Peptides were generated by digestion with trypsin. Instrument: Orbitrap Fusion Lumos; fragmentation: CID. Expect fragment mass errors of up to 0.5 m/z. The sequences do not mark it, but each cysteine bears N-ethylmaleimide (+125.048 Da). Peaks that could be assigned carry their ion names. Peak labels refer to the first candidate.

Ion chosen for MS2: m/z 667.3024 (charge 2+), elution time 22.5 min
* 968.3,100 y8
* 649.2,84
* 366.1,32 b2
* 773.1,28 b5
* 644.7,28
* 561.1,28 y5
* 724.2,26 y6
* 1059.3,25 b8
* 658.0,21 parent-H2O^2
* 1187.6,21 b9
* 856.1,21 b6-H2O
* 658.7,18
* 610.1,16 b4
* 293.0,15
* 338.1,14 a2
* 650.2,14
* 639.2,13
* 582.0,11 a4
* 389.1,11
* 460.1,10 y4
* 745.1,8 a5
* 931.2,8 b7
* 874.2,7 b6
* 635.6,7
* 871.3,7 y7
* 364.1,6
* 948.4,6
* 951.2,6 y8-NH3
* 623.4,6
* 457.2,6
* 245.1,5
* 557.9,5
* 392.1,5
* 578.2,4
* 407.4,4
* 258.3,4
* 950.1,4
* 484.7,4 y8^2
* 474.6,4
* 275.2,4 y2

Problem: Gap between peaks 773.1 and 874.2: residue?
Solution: The peaks are 101.1 apart, matching threonine (T) with residue mass 101.0.

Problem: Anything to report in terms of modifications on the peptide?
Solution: No modification to report.

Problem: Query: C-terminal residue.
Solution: Lysine (K).

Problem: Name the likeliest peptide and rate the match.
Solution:
- CHPFYTGQQK - high

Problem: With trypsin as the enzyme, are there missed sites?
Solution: None present.

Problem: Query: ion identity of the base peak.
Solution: Peak m/z 968.3 -> y8: the last 8 residues (PFYTGQQK), charge 1+.